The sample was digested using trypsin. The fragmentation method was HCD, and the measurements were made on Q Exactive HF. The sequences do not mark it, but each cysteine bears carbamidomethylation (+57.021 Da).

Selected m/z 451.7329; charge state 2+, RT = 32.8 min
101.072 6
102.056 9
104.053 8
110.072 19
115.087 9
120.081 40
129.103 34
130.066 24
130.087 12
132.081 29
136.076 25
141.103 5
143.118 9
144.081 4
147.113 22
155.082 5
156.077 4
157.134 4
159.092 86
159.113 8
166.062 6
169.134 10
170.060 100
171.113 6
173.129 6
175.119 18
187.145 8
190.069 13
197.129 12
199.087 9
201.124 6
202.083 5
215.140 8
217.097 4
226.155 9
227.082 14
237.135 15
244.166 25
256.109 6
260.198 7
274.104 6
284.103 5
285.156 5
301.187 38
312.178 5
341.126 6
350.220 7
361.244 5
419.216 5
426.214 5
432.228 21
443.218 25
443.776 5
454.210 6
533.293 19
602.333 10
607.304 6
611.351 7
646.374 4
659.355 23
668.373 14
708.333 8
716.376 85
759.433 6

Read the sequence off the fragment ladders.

The precursor sits at m/z 451.7329 with charge 2+, so the neutral mass is 901.451 Da.

y ladder as read from the C-terminus, with water plus a proton (19.018) as the base:
y1 147.113: +128.095 = K
y2 244.166: +97.053 = P
y3 301.187: +57.021 = G
y4 432.228: +131.041 = M
y6 602.333: +170.105 = possibly A + V, or G + L/I (order not shown)
y7 659.355: +57.022 = G
y8 716.376: +57.021 = G
MH+ exceeds the last y ion by 186.08, corresponding to W

That gives WGG<170.105>MGPK; these steps do not settle the rest.

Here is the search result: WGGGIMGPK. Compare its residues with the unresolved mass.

GI weighs 170.106, for the gap of 170.105.
Its calculated mass is 901.448 Da, and the precursor gives 901.451.

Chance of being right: 99%
Annotated peaks:
y1: 147.11
y2: 244.17
y3: 301.19
y4: 432.23
y6: 602.33
y7: 659.36
y8: 716.38
y1-18: 129.10
y1-17: 130.09
y2-18: 226.16
precursor-17^2: 443.22
internal GGGI: 285.16
imm(M): 104.05
imm(W): 159.09